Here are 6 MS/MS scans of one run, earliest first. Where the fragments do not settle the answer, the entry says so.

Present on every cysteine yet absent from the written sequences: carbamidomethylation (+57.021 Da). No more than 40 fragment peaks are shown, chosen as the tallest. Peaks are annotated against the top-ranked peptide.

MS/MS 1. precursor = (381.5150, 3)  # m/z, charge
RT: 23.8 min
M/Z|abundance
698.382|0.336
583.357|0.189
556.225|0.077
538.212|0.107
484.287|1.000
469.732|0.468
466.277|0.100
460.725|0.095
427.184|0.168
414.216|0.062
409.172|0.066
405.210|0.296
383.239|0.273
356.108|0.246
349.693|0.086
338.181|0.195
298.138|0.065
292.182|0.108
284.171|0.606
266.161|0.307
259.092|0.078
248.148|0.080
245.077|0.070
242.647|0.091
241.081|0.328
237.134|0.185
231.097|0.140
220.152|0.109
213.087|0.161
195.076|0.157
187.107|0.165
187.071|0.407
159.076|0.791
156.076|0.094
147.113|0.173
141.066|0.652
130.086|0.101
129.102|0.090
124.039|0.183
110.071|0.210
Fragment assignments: {"y1": 147.113, "y2": 284.171, "y3": 383.239, "y4": 484.287, "y4++": 242.647, "y5": 583.357, "y5++": 292.182, "y6": 698.382, "y6++": 349.693, "y7++": 414.216, "b2": 187.071, "y1-H2O": 129.102, "y1-NH3": 130.086, "y2-H2O": 266.161, "y4-H2O": 466.277, "y7-H2O++": 405.210, "y8-H2O++": 469.732, "a2": 159.076, "internal EE-CO": 231.097, "internal VH": 237.134, "internal EE-H2O": 241.081, "internal ED": 245.077, "internal EE": 259.092, "internal TVH": 338.181, "immonium H": 110.071}
Call: GEEEDVTVHK
Match confidence: 99%
Mods: none
Taxon: Homo sapiens

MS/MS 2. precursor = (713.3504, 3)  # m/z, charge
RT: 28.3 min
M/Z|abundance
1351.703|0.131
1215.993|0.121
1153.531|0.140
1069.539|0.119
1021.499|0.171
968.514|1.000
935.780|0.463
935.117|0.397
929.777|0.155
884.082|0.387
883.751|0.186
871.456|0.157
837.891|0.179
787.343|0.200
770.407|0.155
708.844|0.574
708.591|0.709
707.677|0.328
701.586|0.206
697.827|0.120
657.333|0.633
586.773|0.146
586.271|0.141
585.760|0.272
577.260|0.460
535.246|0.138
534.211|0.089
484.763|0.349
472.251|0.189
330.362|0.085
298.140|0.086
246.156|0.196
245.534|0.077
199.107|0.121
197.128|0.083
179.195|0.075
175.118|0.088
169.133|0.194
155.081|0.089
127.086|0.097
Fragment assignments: {"y1": 175.118, "y2": 246.156, "y4": 472.251, "y6": 657.333, "y7": 770.407, "y8": 871.456, "y9": 968.514, "y9++": 484.763, "y13": 1351.703, "b2": 197.128, "b7": 787.343, "b10++": 535.246, "b11++": 585.760, "b11-NH3++": 577.260, "a2": 169.133, "prec-NH3+++": 707.677, "internal PG-CO": 127.086, "internal PG": 155.081, "internal TP": 199.107, "internal PEA": 298.140}
Call: PVN[+0.9840]NHHSPGQTPTLGQPEAR
Match confidence: 50%
Not ruled out: PVNN[+0.9840]HHSPGQTPTLGQPEAR 45%

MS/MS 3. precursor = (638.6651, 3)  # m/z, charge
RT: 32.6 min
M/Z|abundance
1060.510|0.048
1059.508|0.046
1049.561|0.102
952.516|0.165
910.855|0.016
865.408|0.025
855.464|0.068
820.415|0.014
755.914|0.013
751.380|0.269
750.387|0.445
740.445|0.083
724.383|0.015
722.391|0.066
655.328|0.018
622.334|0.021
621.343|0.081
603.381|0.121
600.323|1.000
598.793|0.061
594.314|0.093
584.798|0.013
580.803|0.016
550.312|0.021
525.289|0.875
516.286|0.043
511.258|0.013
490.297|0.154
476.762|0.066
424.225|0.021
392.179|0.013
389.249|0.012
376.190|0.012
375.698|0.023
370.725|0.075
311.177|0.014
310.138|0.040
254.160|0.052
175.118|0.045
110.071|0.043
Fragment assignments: {"y1": 175.118, "y3": 389.249, "y4": 490.297, "y5": 603.381, "y6": 740.445, "y6++": 370.725, "y7": 855.464, "y8": 952.516, "y8++": 476.762, "y9": 1049.561, "y9++": 525.289, "y16+++": 600.323, "b8": 865.408, "b10": 1059.508, "y9-H2O++": 516.286, "y10-H2O++": 580.803, "internal PR": 254.160, "internal PPD": 310.138, "internal PRPQAA": 621.343, "immonium H": 110.071, "b10 13C": 1060.510}
Call: DPRPQAAEPPDHLTITR
Match confidence: 99%
Mods: none

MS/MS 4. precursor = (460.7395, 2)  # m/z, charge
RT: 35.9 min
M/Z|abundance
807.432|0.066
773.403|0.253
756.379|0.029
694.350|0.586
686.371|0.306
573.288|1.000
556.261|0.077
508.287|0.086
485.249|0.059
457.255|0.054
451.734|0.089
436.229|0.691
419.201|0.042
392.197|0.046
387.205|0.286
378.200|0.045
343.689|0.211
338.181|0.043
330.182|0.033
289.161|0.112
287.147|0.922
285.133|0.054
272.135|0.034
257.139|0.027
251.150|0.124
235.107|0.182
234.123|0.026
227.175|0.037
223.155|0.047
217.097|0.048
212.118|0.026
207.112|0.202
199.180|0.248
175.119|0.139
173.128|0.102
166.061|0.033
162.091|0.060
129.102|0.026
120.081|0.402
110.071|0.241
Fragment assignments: {"y1": 175.119, "y2": 289.161, "y3": 436.229, "y4": 573.288, "y4++": 287.147, "y5": 686.371, "y5++": 343.689, "y6": 773.403, "y6++": 387.205, "b2": 235.107, "b4": 485.249, "y2-NH3": 272.135, "y3-NH3": 419.201, "y4-NH3": 556.261, "y6-NH3": 756.379, "y6-H2O++": 378.200, "b2-H2O": 217.097, "b3-H2O": 330.182, "b4-H2O++": 234.123, "a2": 207.112, "a4": 457.255, "prec-H2O++": 451.734, "internal IH-CO": 223.155, "internal IH": 251.150, "internal HF-CO": 257.139, "internal HF": 285.133, "internal SIH": 338.181, "immonium H": 110.071, "immonium F": 120.081}
Call: FSIHFNR
Match confidence: 99%
Mods: none

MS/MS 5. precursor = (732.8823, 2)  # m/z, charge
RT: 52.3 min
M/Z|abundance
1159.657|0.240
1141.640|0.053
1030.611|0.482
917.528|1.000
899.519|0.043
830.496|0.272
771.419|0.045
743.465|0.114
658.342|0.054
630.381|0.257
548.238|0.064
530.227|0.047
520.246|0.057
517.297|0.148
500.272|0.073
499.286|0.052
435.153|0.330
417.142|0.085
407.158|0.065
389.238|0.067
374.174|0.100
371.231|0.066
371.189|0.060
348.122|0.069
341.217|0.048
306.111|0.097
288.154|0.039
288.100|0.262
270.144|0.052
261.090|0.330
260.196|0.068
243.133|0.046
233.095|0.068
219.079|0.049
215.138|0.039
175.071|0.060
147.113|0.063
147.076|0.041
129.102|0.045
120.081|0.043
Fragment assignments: {"y1": 147.113, "y2": 260.196, "y3": 389.238, "y4": 517.297, "y5": 630.381, "y6": 743.465, "y7": 830.496, "y8": 917.528, "y9": 1030.611, "y10": 1159.657, "b2": 175.071, "b3": 306.111, "b4": 435.153, "b5": 548.238, "y1-H2O": 129.102, "y3-H2O": 371.231, "y4-H2O": 499.286, "y4-NH3": 500.272, "y8-H2O": 899.519, "y10-H2O": 1141.640, "b3-H2O": 288.100, "b4-H2O": 417.142, "b5-H2O": 530.227, "a2": 147.076, "a4": 407.158, "a5": 520.246, "internal EI-CO": 215.138, "internal SM": 219.079, "internal ME-CO": 233.095, "internal EI": 243.133, "internal ME": 261.090, "internal ISS-H2O": 270.144, "internal ISS": 288.154, "internal SME": 348.122, "internal LQE": 371.189, "internal MEI": 374.174}
Call: SSMEISSILQELK
Match confidence: 99%
Mods: none

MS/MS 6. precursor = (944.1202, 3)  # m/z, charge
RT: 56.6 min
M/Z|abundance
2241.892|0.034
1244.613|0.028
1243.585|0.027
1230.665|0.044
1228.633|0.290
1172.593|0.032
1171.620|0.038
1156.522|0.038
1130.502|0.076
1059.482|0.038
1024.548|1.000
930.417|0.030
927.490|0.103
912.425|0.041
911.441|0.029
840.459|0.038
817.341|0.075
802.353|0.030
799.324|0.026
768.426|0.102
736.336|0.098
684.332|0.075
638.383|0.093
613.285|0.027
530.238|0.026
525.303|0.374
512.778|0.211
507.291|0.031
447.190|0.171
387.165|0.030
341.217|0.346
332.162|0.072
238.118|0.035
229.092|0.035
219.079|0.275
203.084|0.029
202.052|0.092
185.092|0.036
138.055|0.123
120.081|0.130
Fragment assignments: {"y3": 341.217, "y5": 525.303, "y6": 638.383, "y8": 840.459, "y9": 927.490, "y10": 1024.548, "y10++": 512.778, "y11": 1171.620, "y12": 1228.633, "b2": 219.079, "b3": 332.162, "b4": 447.190, "b8": 817.341, "b9": 930.417, "b10": 1059.482, "b11": 1130.502, "b12": 1243.585, "y5-H2O": 507.291, "b8-H2O": 799.324, "b9-H2O": 912.425, "internal PS": 185.092, "internal AM": 203.084, "internal NN": 229.092, "internal PDGTLE": 613.285, "immonium F": 120.081}
Call: AM[+15.9949]IDPDGTLEALNNMGFPSAMLPSPPK
Match confidence: 99%
Mods: oxidation on M2

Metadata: Species of origin: Homo sapiens. Tandem mass spectra were obtained by HCD.